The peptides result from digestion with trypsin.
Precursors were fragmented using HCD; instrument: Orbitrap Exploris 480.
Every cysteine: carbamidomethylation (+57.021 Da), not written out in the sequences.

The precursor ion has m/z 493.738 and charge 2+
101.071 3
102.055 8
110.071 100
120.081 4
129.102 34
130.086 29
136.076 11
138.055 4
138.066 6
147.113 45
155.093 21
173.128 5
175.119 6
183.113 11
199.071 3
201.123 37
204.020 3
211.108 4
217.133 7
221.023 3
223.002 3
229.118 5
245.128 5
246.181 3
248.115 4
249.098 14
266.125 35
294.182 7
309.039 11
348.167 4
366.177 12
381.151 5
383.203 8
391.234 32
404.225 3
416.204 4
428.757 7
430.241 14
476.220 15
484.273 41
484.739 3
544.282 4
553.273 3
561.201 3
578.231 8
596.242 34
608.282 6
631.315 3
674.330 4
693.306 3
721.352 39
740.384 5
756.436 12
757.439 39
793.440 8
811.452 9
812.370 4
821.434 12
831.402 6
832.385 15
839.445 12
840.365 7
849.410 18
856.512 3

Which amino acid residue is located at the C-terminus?
The residue is lysine (K).

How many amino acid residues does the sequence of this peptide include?
Number of residues: 9.

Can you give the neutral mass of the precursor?
Using (m/z − 1.00728) × 2, the mass is 985.461 Da.

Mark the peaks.
mz,ion
147.113,y1 +K
294.182,y2 +F
391.234,y3 +P
721.352,y7
849.410,y8 +Q
266.125,b2 +HQ
596.242,b6
840.365,b8 +PF
129.102,y1-H2O
130.086,y1-NH3
831.402,y8-H2O
832.385,y8-NH3
416.204,y8-H2O 2+
248.115,b2-H2O
249.098,b2-NH3
578.231,b6-H2O
812.370,a8
217.133,internal PF-CO
245.128,internal PF
101.071,Q immonium
102.055,E immonium
110.071,H immonium
120.081,F immonium

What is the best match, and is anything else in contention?
HQGGSEPFK
Confidence: very high, 99%